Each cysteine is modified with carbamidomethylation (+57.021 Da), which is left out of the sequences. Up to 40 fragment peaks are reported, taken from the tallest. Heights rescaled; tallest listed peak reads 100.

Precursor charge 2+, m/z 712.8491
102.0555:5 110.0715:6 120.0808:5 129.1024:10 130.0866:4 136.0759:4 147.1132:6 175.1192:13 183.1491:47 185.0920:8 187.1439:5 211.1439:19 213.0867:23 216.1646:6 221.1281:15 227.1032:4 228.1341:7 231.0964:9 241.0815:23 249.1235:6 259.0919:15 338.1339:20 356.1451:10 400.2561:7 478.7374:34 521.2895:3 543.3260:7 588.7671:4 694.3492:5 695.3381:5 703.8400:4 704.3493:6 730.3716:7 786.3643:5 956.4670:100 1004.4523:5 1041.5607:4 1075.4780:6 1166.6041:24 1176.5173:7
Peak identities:
ion	m/z
y9	956.4670
internal-PI-CO	183.1491
y9 2+	478.7374
y11	1166.6041
b2-H2O	241.0815
b3-H2O	338.1339
internal-PI	211.1439
b2	259.0919
y1-H2O	129.1024
b3	356.1451
a2	231.0964
y7	730.3716
y4	400.2561
y1	147.1132
a1	102.0555
precursor-H2O 2+	703.8400
internal-EP	227.1032
y1-NH3	130.0866
Best match: [+42.0106]-SEPIPESNEGPVK, probability 85%; none of these, probability 15%
Modified residues: acetylation on the N-terminus
Molecular formula: C61H97N15O24
Backbone bonds with an ion: 6 of 12
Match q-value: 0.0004
Protein: Protein disulfide-isomerase A3 (Pdia3, P27773)
Residues: 367-379
Species: Mus musculus
Observed mass: 1423.684 Da
Order not shown by the fragments: S1-E2, P5-E6, S7-E9, G10-V12

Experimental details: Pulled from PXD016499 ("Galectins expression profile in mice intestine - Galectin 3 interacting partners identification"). The biological material was derived from Mus musculus. Recorded for this sample: strain: C57BL/6; material: jejunum enterocytes. Proteolysis: trypsin. Fragmentation: HCD.